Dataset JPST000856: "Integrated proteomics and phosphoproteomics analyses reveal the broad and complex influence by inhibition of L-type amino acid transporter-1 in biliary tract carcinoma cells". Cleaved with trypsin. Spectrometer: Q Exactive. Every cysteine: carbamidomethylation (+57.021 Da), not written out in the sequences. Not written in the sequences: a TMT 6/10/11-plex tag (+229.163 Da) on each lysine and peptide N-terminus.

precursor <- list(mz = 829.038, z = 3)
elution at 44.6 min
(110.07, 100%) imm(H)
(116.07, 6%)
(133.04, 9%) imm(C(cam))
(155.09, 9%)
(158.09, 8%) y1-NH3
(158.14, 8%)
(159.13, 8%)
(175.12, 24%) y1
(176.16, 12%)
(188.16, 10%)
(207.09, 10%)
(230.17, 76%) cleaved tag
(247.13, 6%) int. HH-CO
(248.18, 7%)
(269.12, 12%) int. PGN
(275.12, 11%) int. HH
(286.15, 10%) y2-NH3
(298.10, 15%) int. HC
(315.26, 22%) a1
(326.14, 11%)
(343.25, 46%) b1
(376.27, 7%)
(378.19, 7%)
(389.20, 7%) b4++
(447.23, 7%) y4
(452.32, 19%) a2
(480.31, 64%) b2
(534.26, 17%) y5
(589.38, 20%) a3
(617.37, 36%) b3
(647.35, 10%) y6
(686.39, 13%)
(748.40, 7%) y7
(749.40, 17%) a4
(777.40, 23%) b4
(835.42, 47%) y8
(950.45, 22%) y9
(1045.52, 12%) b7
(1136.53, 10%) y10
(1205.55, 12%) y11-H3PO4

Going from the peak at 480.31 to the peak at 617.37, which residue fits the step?
The gap is 137.06, which matches histidine (H), residue mass 137.06.

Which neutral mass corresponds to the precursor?
Neutral mass = 3 × (m/z − 1.00728) = 2484.092 Da.

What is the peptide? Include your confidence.
#1 LHHCPGNHS(ph)WDSTISGSQR (99%)

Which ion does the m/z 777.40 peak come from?
m/z 777.40 represents b4, namely the first 4 residues (LHHC), charge 1+.

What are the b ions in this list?
b1, b2, b3, b4 and b7.

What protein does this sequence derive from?
Receptor-interacting serine/threonine-protein kinase 2 (RIPK2, O43353), residues 385 to 403.

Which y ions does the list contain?
y1, y4, y5, y6, y7, y8, y9 and y10.